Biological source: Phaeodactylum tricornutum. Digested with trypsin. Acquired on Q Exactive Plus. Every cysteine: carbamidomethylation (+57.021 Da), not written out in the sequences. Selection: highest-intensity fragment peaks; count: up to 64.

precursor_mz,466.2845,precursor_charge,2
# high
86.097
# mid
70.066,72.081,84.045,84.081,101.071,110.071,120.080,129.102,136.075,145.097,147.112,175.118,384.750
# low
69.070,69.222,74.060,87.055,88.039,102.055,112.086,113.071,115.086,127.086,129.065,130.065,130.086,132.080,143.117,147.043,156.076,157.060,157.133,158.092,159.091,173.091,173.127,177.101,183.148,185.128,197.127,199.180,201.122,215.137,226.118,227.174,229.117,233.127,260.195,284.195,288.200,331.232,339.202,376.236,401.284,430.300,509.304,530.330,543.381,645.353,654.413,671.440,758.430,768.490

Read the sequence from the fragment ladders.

The neutral mass calculated from the precursor m/z 466.2845 and charge 2+ is 930.554 Da.

Stepping through the y ions from the C-terminus, beginning from water plus a proton (19.018):
y1 147.112: +128.094 = K
y2 260.195: +113.083 = L/I
y3 331.232: +71.037 = A
y4 430.300: +99.068 = V
y5 543.381: +113.081 = L/I
y6 671.440: +128.059 = Q
y7 768.490: +97.050 = P
Last y -> MH+ (whole peptide): 163.07 = Y

Sequence matched: YPQLVALK (theoretical mass 930.554 Da). Note that the steps do not separate L from I.

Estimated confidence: 99%
Marked peaks:
y1 147.112
y2 260.195
y3 331.232
y4 430.300
y5 543.381
y6 671.440
y7 768.490
y7²⁺ 384.750
y1-H2O 129.102
y1-NH3 130.086
y6-NH3 654.413
y7-NH3²⁺ 376.236
a2 233.127
int. AL-CO 157.133
int. AL 185.128
int. PQ 226.118
int. LVA 284.195
int. PQL 339.202
int. PQLVA 509.304
imm. P 70.066
imm. V 72.081
imm. Q-NH3 84.045
imm. K-NH3 84.081
imm. L/I 86.097
imm. Q 101.071
imm. Y 136.075